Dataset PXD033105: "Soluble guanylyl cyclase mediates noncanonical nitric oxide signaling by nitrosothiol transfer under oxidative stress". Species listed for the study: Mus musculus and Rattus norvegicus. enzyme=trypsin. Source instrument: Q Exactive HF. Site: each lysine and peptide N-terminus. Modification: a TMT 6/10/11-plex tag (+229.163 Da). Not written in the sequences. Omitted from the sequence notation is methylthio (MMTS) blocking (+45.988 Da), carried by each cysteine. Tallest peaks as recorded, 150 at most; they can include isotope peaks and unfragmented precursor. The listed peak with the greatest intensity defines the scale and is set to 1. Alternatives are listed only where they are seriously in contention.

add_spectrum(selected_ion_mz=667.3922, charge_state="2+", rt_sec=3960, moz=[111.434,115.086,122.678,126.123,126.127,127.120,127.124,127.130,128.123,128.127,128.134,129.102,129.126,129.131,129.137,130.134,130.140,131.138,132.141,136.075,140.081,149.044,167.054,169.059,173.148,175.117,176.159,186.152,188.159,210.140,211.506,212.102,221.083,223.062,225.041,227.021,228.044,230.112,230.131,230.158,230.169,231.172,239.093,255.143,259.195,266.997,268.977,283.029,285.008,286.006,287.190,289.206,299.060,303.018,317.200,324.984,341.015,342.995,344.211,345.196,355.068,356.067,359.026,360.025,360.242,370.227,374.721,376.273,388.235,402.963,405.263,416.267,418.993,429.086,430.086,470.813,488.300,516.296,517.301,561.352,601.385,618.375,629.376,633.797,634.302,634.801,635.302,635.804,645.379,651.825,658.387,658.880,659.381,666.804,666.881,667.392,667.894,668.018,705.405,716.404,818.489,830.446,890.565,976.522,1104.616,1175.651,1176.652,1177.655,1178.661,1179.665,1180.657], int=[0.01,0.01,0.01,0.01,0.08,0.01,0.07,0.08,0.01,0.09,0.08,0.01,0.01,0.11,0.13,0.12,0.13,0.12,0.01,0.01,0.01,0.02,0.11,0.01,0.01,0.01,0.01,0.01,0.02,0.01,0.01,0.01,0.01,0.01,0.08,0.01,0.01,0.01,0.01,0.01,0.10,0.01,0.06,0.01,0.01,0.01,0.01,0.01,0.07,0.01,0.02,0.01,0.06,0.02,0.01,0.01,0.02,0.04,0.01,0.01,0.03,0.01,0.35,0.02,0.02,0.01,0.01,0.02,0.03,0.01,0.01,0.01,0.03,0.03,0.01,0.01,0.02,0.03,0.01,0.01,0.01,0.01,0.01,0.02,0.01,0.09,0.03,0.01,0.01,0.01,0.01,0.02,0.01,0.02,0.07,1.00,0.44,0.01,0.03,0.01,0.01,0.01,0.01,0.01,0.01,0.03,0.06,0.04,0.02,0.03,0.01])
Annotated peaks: tag reporter = 126.123; tag reporter = 126.127; tag reporter = 127.120; tag reporter = 127.124; tag reporter = 127.130; tag reporter = 128.123; tag reporter = 128.127; tag reporter = 128.134; tag reporter = 129.126; tag reporter = 129.131; tag reporter = 129.137; tag reporter = 130.134; tag reporter = 130.140; tag reporter = 131.138; tag reporter iso1 = 132.141; tag ion = 230.169; tag ion iso1 = 231.172; a(1) = 259.195; b(1) = 287.190; a(2) = 360.242; b(2)-H2O = 370.227; y(1) = 376.273; b(2) = 388.235; a(3) = 488.300; b(3) = 516.296; b(3) iso1 = 517.301; y(3) = 561.352; a(4) = 601.385; y(4) = 618.375; b(4) = 629.376; parent-H2O(2+) = 658.387; parent-NH3(2+) = 658.880; parent-NH3(2+) iso1 = 659.381; parent(2+) = 667.392; parent(2+) iso1 = 667.894; y(5) = 705.405; b(5) = 716.404; y(6) = 818.489; b(7) = 830.446
Putative IDs:
  GTQLSGGQK: 0.99
Elemental formula: C51[13C]8H102N14[15N]2O18
Cleavages seen: 8 of 8
Order not shown by the fragments: none